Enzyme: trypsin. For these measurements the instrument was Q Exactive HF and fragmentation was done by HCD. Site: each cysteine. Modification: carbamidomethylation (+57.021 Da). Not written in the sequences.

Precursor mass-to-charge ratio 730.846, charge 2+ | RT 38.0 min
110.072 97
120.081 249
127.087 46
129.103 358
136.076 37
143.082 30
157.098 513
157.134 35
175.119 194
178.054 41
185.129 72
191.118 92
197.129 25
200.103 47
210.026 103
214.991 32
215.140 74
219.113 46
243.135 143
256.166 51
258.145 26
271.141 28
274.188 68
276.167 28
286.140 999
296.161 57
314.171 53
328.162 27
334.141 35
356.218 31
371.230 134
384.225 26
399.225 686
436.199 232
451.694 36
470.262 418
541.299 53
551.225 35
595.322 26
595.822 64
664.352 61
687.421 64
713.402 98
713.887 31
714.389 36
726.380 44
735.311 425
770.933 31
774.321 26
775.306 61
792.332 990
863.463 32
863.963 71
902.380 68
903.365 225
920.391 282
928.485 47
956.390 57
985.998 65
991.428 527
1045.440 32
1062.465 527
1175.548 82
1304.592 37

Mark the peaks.
175.119 -> y1, 276.167 -> y2, 436.199 -> y3, 551.225 -> y4, 735.311 -> y6, 792.332 -> y7, 920.391 -> y8, 991.428 -> y9, 1062.465 -> y10, 1175.548 -> y11, 1304.592 -> y12, 157.098 -> b1, 286.140 -> b2, 399.225 -> b3, 470.262 -> b4, 541.299 -> b5, 726.380 -> b7, 774.321 -> y7-18, 775.306 -> y7-17, 902.380 -> y8-18, 903.365 -> y8-17, 451.694 -> y8-18(2+), 1045.440 -> y10-17, 129.103 -> a1, 258.145 -> a2, 371.230 -> a3, 143.082 -> int(AA), 157.134 -> int(IA-28), 185.129 -> int(IA), 200.103 -> int(AQ), 215.140 -> int(EI-28), 243.135 -> int(EI), 256.166 -> int(IAA), 271.141 -> int(AAQ), 296.161 -> int(EIA-18), 314.171 -> int(EIA), 328.162 -> int(AAQG), 384.225 -> int(IAAQ)

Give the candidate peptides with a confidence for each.
(+43.01)-IEIAAQGPSDCTR, 0.90

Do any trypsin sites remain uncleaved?
Missed sites: 0.

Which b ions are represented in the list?
b1, b2, b3, b4, b5 and b7.

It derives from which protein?
Uncharacterized protein (NITINOP_2915, A0A0S4KVQ3), residues 115 to 127.

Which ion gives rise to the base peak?
m/z 286.140 represents b2, namely the first 2 residues (IE), charge 1+.